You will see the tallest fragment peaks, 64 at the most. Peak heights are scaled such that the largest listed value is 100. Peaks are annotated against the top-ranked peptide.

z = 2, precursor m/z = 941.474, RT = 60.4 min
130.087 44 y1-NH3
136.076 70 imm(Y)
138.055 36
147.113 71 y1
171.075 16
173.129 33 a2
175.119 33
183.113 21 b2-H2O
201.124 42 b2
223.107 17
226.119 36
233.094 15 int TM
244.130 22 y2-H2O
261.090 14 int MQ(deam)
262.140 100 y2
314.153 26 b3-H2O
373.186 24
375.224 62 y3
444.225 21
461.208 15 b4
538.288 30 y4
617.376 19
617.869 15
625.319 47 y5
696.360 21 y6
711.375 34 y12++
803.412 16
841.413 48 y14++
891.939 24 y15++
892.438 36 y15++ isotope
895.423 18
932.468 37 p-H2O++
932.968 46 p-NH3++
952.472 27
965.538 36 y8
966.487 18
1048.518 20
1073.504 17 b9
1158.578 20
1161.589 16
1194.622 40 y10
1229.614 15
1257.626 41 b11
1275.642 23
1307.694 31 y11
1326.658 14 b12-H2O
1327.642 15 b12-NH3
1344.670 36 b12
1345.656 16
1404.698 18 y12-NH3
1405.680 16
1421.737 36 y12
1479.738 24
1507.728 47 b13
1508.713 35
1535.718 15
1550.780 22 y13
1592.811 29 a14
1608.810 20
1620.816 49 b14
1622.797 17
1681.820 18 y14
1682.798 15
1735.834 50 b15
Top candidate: VTMQ(deam)NLNDRLASYLDK, probability 99%
Chemical formula: C80H132N22O28S
Calculated monoisotopic mass: 1880.9302 Da
Cleavages seen: 14 of 15
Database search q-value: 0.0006
Order taken from the database: N7-D8

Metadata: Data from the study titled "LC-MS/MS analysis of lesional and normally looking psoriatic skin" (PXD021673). The origin of the sample is Homo sapiens. The peptides result from digestion with trypsin. Mass spectrometer Q Exactive, fragmentation HCD.